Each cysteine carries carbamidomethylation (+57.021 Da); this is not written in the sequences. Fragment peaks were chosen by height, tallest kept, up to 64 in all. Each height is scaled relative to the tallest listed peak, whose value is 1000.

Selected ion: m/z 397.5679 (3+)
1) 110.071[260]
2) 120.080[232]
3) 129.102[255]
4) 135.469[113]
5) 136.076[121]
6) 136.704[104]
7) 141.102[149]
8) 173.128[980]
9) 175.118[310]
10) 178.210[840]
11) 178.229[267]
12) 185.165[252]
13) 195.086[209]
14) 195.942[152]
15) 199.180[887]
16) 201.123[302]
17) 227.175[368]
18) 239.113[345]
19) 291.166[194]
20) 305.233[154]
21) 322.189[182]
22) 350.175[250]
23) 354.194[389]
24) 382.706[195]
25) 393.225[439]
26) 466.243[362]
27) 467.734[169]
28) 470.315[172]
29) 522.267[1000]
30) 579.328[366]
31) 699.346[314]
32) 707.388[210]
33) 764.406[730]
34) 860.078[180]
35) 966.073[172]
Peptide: LLSIK(+114.04)EAFR
P(correct): 0.99
Modifications: a diglycine remnant of ubiquitin on K5; Elemental formula: C54H91N15O15; Calculated mass: 1189.6819 Da; Backbone bonds with an ion: 6 of 8; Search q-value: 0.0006; From protein: Condensin complex subunit 3 (NCAPG, Q9BPX3); Location: 7-15; Protein's organism: Homo sapiens; Precursor neutral mass: 1189.682 Da; Order not fixed by the main ion series: S3-I4
Labelled peaks: 175.118 is y1, 322.189 is y2, 393.225 is y3, 522.267 is y4, 764.406 is y5, 382.706 is y5 2+, 227.175 is b2, 199.180 is a2, 120.080 is immonium F

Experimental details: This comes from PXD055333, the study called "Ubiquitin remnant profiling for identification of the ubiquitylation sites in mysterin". Sample species: Homo sapiens. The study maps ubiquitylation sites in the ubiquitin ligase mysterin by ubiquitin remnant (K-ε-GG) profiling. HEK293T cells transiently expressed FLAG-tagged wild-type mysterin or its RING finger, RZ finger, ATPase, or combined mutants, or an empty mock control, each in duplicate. Sample conditions: strain: HEK293T; material: cells; genotype: mysterin RING finger and RZ finger mutant (H4014N/H4509A) overexpression; extract: K-ε-GG ubiquitin remnant peptide enrichment. Digestion was done with trypsin. Acquired on Orbitrap Fusion Lumos with HCD.